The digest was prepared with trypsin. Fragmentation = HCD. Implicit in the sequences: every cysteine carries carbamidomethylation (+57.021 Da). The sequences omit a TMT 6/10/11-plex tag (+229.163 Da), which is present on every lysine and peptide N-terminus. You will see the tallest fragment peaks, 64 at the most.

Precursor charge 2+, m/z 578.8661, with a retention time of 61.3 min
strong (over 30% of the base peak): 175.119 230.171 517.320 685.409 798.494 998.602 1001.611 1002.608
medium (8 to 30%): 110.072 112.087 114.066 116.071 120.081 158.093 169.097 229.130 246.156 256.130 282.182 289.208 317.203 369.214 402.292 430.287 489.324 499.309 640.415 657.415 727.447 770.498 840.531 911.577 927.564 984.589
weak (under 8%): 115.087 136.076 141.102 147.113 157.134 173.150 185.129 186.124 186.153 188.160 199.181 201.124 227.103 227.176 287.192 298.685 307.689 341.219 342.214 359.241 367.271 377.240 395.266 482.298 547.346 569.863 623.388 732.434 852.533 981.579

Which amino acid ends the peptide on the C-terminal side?
Residue: arginine (R).

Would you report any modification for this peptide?
No, there is none to report.

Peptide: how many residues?
Its length is 9 residues.

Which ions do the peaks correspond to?
m/z 112.087: Imm-R-17
m/z 141.102: internal-PA-28
m/z 157.134: internal-AL-28
m/z 158.093: y1-17
m/z 169.097: internal-PA
m/z 175.119: y1
m/z 185.129: internal-AL
m/z 199.181: internal-LI-28
m/z 201.124: internal-LS
m/z 227.176: internal-LI
m/z 229.130: y2-17
m/z 230.171: tag ion
m/z 246.156: y2
m/z 256.130: internal-SPA
m/z 282.182: internal-PAL
m/z 289.208: a1
m/z 317.203: b1
m/z 342.214: y3-17
m/z 359.241: y3
m/z 369.214: internal-LSPA
m/z 395.266: internal-PALI
m/z 402.292: a2
m/z 430.287: b2
m/z 489.324: a3
m/z 499.309: b3-18
m/z 517.320: b3
m/z 569.863: precursor-18(2+)
m/z 623.388: y6-17
m/z 640.415: y6
m/z 657.415: a5
m/z 685.409: b5
m/z 727.447: y7
m/z 770.498: a6
m/z 798.494: b6
m/z 840.531: y8
m/z 911.577: b7

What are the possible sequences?
SLSPALIAR
Reliability: confident

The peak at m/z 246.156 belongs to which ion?
What appears at m/z 246.156 is y2, namely the last 2 residues (AR), charge 1+.

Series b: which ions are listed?
b1, b2, b3, b5, b6 and b7.

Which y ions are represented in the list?
y1, y2, y3, y6, y7 and y8.

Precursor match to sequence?
From the calculated m/z, 578.8662, an error of -0.2 ppm follows.